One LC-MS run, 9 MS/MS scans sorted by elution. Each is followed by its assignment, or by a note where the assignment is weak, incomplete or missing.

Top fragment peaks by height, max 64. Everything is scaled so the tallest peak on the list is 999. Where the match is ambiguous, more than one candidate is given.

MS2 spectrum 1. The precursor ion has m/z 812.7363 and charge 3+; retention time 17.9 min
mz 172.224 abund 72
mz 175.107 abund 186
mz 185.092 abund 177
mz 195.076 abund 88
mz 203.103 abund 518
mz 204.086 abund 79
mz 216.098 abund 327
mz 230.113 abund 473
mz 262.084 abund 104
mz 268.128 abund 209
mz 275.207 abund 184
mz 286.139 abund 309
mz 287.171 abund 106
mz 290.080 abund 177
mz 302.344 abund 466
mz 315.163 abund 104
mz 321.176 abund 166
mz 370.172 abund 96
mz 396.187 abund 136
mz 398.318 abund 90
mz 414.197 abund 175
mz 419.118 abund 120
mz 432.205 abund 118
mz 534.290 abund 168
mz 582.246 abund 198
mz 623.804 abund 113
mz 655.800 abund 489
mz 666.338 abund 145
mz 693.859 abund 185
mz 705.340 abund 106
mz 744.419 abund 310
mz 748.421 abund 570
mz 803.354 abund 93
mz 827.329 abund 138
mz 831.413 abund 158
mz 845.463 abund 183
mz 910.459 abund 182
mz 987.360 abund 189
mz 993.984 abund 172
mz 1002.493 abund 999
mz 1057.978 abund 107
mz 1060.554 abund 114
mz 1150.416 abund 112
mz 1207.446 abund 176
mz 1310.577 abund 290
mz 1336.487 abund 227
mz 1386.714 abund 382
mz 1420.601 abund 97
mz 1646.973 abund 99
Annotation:
y2: 275.207
y5: 534.290
y7: 744.419
y8: 845.463
y10: 1060.554
y13: 1386.714
y13++: 693.859
y16++: 831.413
y18++: 910.459
y20++: 1002.493
b2: 203.103
b4: 432.205
y20-NH3++: 993.984
b2-H2O: 185.092
b3-H2O: 286.139
b4-H2O: 414.197
a2: 175.107
SQ internal: 216.098
TQ internal: 230.113
Rank 1: TTTQPSSASSTPQTSQTPISGDKK picked at isotope +1
Conf.: 0.90
Elemental formula: C99H167N29O42; Order taken from the database: T3-Q4, P5-S6, S7-A8, S9-T11, P12-T14, S15-Q16, P18-I19, S20-D22

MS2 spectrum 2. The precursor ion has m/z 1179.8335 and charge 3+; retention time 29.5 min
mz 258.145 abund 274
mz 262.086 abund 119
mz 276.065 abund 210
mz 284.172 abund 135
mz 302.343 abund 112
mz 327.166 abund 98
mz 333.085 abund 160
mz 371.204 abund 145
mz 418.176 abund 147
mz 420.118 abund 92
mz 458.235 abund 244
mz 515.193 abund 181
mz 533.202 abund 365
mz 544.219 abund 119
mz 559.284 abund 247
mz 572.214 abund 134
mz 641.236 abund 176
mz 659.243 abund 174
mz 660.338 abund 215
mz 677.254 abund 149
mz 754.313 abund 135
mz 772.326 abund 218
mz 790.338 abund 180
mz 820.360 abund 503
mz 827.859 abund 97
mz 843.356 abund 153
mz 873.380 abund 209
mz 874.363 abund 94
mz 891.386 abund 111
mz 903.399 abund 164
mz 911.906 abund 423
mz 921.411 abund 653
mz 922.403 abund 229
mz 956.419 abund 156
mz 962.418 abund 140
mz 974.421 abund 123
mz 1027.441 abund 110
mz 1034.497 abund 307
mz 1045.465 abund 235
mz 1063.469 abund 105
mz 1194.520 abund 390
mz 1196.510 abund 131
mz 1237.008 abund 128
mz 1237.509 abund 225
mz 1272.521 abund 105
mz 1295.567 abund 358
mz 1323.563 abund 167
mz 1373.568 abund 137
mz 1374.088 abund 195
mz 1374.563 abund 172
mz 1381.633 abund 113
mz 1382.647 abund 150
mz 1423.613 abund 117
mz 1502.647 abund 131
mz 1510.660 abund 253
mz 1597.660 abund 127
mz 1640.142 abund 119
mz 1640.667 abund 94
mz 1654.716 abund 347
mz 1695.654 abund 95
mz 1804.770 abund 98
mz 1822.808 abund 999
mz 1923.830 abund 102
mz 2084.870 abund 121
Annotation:
y2: 284.172
y3: 371.204
y4: 458.235
y5: 559.284
y6: 660.338
y7: 820.360
y8: 921.411
y9: 1034.497
y10: 1194.520
y11: 1295.567
y12: 1423.613
y13: 1510.660
y15: 1654.716
y15++: 827.859
y17: 1822.808
y17++: 911.906
y18: 1923.830
y18++: 962.418
y23++: 1237.008
y24++: 1272.521
y26++: 1373.568
b3: 258.145
b4: 418.176
b5: 533.202
b7: 677.254
b8: 790.338
b9: 891.386
b11: 1063.469
y8-H2O: 903.399
y17-H2O: 1804.770
b5-H2O: 515.193
b6-H2O: 572.214
b7-H2O: 659.243
b8-H2O: 772.326
b9-H2O: 873.380
b10-H2O: 974.421
b11-H2O: 1045.465
b17-H2O: 1695.654
TC[Carbamidomethyl] internal: 262.086
C[Carbamidomethyl]D internal: 276.065
TPAG internal: 327.166
C[Carbamidomethyl]DG internal: 333.085
C[Carbamidomethyl]DGS internal: 420.118
y23++ iso1: 1237.509
Rank 1: TGVC[Carbamidomethyl]DGSLTTAGC[Carbamidomethyl]ATC[Carbamidomethyl]TPAGSSQTC[Carbamidomethyl]LTC[Carbamidomethyl]TTSSHK picked at isotope +2
Conf.: 0.99
Elemental formula: C136H227N43O57S5; Order taken from the database: T1-V3, G6-S7, G12-C16, P18-A19, G20-S21, H33-K34

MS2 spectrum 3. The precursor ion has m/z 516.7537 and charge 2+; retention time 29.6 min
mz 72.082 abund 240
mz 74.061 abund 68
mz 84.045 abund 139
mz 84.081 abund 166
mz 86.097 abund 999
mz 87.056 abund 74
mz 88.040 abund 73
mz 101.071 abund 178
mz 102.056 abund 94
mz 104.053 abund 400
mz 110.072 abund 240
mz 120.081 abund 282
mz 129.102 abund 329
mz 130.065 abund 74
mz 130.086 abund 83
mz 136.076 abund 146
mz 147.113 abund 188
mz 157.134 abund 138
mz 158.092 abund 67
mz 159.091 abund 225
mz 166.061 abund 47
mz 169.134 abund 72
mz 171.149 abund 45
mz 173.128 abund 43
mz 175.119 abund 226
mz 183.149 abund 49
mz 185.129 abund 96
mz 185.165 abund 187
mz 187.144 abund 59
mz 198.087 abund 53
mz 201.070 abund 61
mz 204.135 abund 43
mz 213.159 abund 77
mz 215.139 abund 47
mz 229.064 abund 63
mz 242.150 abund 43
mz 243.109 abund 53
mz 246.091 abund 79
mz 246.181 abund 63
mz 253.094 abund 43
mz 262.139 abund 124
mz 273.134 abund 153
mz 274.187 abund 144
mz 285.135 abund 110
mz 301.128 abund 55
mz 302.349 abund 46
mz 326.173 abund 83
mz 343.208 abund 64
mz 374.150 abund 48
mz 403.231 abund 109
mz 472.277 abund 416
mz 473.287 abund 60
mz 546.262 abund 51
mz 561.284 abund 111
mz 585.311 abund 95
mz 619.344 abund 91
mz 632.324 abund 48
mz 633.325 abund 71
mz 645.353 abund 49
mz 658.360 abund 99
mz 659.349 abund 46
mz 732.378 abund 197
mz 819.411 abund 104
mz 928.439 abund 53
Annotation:
y1: 147.113
y2: 262.139
y4: 472.277
y5: 658.360
b2: 246.091
b3: 374.150
y1-H2O: 129.102
y1-NH3: 130.086
b2-NH3: 229.064
PLD internal: 326.173
immonium Q-NH3: 84.045
immonium K-NH3: 84.081
immonium L/I: 86.097
immonium N: 87.056
immonium D: 88.040
immonium Q: 101.071
immonium M: 104.053
immonium W: 159.091
Rank 1: MNQWPLDK picked at isotope +1
Conf.: 0.98
Elemental formula: C46H70N12O13S; From protein: Dynein heavy chain (QR46_2437, A0A132NU36); Order taken from the database: M1-N2, P5-L6

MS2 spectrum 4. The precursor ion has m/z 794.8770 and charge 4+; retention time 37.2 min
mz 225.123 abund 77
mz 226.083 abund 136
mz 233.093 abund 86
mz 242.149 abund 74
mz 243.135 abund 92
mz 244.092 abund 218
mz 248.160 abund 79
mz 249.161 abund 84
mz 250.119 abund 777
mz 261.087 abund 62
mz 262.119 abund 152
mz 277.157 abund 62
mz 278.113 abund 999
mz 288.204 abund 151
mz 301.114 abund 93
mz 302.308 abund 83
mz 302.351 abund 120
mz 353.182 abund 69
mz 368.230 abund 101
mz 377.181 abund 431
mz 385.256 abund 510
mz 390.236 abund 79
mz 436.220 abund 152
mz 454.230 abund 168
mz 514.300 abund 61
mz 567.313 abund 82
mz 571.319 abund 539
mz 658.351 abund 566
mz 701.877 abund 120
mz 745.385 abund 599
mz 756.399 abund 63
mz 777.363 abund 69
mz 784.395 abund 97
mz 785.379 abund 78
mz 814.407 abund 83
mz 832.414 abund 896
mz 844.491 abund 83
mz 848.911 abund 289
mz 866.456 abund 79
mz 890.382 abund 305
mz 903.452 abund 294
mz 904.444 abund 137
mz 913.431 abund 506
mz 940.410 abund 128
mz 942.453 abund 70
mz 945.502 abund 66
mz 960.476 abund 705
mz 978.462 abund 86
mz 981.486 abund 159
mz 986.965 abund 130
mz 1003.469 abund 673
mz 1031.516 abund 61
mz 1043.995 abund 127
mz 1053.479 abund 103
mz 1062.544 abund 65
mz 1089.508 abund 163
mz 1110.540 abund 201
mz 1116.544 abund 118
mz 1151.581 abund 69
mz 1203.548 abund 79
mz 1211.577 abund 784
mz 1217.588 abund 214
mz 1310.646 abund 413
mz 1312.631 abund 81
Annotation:
y2: 288.204
y3: 385.256
y4: 514.300
y5: 571.319
y6: 658.351
y7: 745.385
y8: 832.414
y9: 903.452
y10: 960.476
y11: 1089.508
y12: 1203.548
b2: 278.113
b13++: 784.395
b14++: 848.911
b15++: 913.431
b16++: 986.965
b17++: 1043.995
y3-NH3: 368.230
y5-H2O++: 277.157
y8-H2O: 814.407
y10-H2O: 942.453
b2-NH3: 261.087
b16-NH3++: 978.462
a2: 250.119
NE-H2O internal: 226.083
NE internal: 244.092
FN internal: 262.119
NEG internal: 301.114
Rank 1: YNIKEEGLRDVSYEEFNEGASSSGEPIR picked at isotope +1
Conf.: 0.99
Elemental formula: C136H207N37O51; Order taken from the database: Y1-N2, I3-Y13, I27-R28

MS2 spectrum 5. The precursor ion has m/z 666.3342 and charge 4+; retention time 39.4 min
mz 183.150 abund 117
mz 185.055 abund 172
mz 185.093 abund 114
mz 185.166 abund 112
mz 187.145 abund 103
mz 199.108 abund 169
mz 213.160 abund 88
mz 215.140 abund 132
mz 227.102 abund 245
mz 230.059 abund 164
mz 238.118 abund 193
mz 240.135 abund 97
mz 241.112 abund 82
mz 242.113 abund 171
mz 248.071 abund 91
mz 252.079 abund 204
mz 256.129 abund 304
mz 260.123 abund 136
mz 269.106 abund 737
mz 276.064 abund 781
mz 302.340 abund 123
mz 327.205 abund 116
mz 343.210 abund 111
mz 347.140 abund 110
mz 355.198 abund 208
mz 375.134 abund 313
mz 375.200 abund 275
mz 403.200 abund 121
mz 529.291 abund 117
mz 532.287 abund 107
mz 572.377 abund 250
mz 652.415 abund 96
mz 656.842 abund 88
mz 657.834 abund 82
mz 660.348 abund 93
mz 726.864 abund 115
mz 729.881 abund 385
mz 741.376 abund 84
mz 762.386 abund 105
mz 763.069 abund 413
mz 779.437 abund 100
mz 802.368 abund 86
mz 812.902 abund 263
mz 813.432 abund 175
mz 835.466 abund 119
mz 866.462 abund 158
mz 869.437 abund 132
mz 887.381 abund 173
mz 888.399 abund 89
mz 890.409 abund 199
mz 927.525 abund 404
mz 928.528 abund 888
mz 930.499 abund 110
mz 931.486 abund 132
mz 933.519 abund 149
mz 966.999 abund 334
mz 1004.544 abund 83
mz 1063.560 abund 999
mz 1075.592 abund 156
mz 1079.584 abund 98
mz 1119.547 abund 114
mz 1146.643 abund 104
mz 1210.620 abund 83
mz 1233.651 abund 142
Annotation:
y8: 890.409
y10: 1119.547
y17++: 966.999
y20+++: 763.069
b2: 276.064
b3: 375.134
a2: 248.071
a3: 347.140
Rank 1: C[Carbamidomethyl]DVPEKPQNLTFLTKDEIEDAAK picked at isotope +1
Conf.: 0.55
Not ruled out: anything else (confidence 0.45)

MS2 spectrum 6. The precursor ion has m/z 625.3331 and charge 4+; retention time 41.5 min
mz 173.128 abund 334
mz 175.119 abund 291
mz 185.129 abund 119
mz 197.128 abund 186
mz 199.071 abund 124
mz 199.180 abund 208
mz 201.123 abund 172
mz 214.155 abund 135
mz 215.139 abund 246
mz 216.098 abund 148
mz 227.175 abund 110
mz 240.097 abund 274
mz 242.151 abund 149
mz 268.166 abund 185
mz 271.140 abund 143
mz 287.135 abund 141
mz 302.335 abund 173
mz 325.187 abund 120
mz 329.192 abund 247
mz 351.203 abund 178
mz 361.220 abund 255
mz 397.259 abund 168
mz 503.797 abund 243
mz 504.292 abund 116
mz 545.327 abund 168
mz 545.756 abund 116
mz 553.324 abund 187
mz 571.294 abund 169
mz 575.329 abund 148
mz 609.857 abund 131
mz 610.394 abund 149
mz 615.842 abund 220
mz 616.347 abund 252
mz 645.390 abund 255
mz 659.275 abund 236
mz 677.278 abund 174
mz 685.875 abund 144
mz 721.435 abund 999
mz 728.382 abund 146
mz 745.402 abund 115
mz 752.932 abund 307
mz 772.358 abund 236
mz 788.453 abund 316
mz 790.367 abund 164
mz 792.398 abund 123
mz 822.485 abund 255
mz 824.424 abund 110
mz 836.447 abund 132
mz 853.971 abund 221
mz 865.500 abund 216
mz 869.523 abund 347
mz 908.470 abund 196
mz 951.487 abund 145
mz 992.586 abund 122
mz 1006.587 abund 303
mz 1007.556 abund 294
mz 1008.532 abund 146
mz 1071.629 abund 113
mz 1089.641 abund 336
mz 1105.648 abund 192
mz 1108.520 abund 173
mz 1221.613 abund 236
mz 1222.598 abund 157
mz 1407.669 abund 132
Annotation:
y3: 397.259
y6: 721.435
y6++: 361.220
y7: 822.485
y9: 992.586
y10: 1089.641
y10++: 545.327
b10: 1108.520
b11: 1221.613
b12: 1407.669
y10-H2O: 1071.629
b10-H2O++: 545.756
PGL internal: 268.166
PVQ internal: 325.187
PVQHL internal: 575.329
Rank 1: IGVC[Carbamidomethyl]PQHNTTLWPGLTPVQHLK picked at isotope +2
Conf.: 0.65
Not ruled out: IGVC[Carbamidomethyl]PQHN[Deamidated]TTLWPGLTPVQHLK picked at isotope +1 (confidence 0.20); QQGSEFLMASQAIVHGTTPKPIR picked at isotope +2 (confidence 0.10)
From protein: ABC transporter family protein (QR46_0881, A0A132NYD6)

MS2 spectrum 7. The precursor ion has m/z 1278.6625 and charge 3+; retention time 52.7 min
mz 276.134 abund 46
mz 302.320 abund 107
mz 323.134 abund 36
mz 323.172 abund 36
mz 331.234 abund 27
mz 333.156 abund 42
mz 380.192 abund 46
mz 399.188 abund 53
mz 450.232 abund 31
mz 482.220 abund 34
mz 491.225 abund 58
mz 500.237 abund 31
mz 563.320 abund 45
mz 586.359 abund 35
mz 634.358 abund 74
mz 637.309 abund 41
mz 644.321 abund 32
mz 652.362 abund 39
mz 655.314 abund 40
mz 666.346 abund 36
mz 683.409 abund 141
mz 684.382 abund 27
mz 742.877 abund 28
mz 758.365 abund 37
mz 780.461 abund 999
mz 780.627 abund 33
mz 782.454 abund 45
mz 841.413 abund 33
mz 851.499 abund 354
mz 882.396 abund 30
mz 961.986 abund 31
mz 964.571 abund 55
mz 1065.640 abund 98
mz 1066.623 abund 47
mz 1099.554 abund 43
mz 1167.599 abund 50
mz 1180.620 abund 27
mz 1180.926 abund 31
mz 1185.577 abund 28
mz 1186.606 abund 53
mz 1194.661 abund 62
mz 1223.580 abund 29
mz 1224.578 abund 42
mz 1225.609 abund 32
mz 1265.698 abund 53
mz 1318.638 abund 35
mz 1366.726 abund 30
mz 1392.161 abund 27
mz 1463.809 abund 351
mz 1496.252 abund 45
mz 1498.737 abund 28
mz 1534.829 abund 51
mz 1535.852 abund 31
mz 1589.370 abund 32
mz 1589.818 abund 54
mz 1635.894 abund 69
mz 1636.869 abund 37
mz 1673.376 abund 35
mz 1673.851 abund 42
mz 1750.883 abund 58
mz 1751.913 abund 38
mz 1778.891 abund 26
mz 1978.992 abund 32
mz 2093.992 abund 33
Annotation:
y3: 331.234
y6: 586.359
y7: 683.409
y8: 780.461
y9: 851.499
y10: 964.571
y11: 1065.640
y12: 1194.661
y13: 1265.698
y15: 1463.809
y16: 1534.829
y17: 1635.894
y31++: 1589.818
y33++: 1673.851
y35++: 1750.883
y35+++: 1167.599
y36+++: 1186.606
b2: 276.134
b3: 333.156
b7: 655.314
b9: 841.413
b15: 1498.737
b21++: 1099.554
b23++: 1185.577
b7-H2O: 637.309
b24-NH3++: 1225.609
PGPA internal: 323.172
PTAE internal: 399.188
PPPSA internal: 450.232
PTAET internal: 500.237
PPPSAL internal: 563.320
Rank 1: FQGPGPASVNSDILDLN[Deamidated]KDLDTAPTAETIAPPPSALAK picked at isotope +1
Conf.: 0.50
Not ruled out: FQGPGPASVN[Deamidated]SDILDLNKDLDTAPTAETIAPPPSALAK picked at isotope +1 (confidence 0.25); FQGPGPASVNSDILDLNKDLDTAPTAETIAPPPSALAK picked at isotope +2 (confidence 0.15)
A deamidated peptide is hard to tell from a heavier isotope of the unmodified one.

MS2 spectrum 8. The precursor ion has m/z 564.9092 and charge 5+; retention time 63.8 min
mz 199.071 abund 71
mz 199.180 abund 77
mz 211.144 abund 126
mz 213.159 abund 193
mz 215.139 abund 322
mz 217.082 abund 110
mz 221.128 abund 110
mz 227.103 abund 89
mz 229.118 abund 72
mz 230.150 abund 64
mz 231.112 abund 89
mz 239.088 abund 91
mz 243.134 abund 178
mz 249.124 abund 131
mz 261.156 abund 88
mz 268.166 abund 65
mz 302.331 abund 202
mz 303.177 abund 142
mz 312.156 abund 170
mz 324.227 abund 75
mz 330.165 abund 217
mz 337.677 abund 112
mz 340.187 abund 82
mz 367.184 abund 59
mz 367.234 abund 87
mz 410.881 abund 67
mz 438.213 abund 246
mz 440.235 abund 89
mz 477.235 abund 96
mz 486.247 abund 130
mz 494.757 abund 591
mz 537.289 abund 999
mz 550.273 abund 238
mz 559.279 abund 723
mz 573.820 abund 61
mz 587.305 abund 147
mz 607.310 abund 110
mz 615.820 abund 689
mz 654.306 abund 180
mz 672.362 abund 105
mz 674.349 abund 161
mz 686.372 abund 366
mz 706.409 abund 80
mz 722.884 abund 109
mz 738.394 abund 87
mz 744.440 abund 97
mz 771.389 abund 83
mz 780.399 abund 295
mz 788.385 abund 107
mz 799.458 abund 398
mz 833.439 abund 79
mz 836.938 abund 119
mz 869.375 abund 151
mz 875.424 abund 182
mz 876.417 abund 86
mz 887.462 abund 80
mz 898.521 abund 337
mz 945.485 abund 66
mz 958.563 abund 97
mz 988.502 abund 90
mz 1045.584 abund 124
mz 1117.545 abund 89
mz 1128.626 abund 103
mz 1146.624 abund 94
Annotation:
y2: 303.177
y3: 440.235
y4: 537.289
y5: 674.349
y5++: 337.677
y6: 788.385
y7: 875.424
y7++: 438.213
y8: 988.502
y8++: 494.757
y9: 1117.545
y9++: 559.279
y10++: 615.820
y10+++: 410.881
y11++: 672.362
y12++: 722.884
y13++: 780.399
y14++: 836.938
y15++: 887.462
b2: 213.159
b6: 686.372
b7: 799.458
b8: 898.521
b9: 1045.584
b10: 1146.624
b10++: 573.820
b13++: 738.394
y8-NH3++: 486.247
y9-H2O++: 550.273
y10-NH3++: 607.310
y13-H2O++: 771.389
b10-H2O: 1128.626
DT-H2O internal: 199.071
TI internal: 215.139
DT internal: 217.082
FT-CO internal: 221.128
DI internal: 229.118
TK internal: 230.150
FT-H2O internal: 231.112
LE internal: 243.134
FT internal: 249.124
TID-H2O internal: 312.156
TID internal: 330.165
FTID internal: 477.235
Rank 1: LVTKEDIVFTIDTLLELSNHPHQR picked at isotope +2
Conf.: 0.99
Elemental formula: C126H204N34O39; Order taken from the database: L1-V2, T3-D6, Q23-R24

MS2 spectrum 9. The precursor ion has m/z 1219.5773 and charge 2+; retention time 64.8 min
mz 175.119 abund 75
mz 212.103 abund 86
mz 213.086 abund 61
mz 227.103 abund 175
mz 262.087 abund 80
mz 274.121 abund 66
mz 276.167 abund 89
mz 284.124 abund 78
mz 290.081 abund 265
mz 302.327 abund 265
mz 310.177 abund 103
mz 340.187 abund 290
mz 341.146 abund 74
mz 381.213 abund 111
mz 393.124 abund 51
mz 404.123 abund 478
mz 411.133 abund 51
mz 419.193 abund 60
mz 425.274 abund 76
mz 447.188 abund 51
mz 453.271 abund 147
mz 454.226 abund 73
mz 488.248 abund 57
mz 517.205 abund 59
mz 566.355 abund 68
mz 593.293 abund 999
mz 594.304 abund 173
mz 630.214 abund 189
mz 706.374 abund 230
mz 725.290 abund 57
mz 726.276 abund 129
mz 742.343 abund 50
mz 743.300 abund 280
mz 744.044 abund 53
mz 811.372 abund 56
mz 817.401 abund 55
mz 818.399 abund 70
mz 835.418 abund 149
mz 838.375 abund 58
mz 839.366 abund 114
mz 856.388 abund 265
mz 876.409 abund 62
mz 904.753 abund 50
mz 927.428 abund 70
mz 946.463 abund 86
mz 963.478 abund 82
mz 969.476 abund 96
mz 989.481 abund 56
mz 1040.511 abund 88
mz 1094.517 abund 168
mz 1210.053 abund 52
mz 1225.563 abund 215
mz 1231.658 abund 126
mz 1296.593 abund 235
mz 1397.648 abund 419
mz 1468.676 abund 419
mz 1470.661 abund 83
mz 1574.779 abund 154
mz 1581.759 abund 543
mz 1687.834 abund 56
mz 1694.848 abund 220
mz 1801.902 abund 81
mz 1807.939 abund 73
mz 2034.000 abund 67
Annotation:
y2: 310.177
y3: 381.213
y5: 593.293
y6: 706.374
y7: 835.418
y8: 963.478
y9: 1094.517
y10: 1225.563
y11: 1296.593
y12: 1397.648
y13: 1468.676
y14: 1581.759
y15: 1694.848
y16: 1807.939
y18: 2034.000
b2: 290.081
b3: 404.123
b5: 630.214
b6: 743.300
b7: 856.388
b8: 969.476
b9: 1040.511
y7-H2O: 817.401
y7-NH3: 818.399
y8-NH3: 946.463
b6-H2O: 725.290
b6-NH3: 726.276
b7-H2O: 838.375
b7-NH3: 839.366
a2: 262.087
p-H2O++: 1210.053
NP internal: 212.103
PD internal: 213.086
PE internal: 227.103
PDA internal: 284.124
PEL internal: 340.187
ENP internal: 341.146
PDAY internal: 447.188
PELI internal: 453.271
PELIL internal: 566.355
Rank 1: C[Carbamidomethyl]ENPELILATAMMQELPDAYK picked at isotope +1
Conf.: 0.70
Not ruled out: C[Carbamidomethyl]ENPELILATAMMQEIPDAYK picked at isotope +1 (confidence 0.25)
The I/L forms fit the peaks equally well.

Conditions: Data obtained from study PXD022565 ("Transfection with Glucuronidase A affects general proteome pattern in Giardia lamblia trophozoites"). Species of origin: Giardia duodenalis assemblage B. Proteins were cut into peptides with trypsin. The instrument was Q Exactive HF, and the fragmentation method was HCD.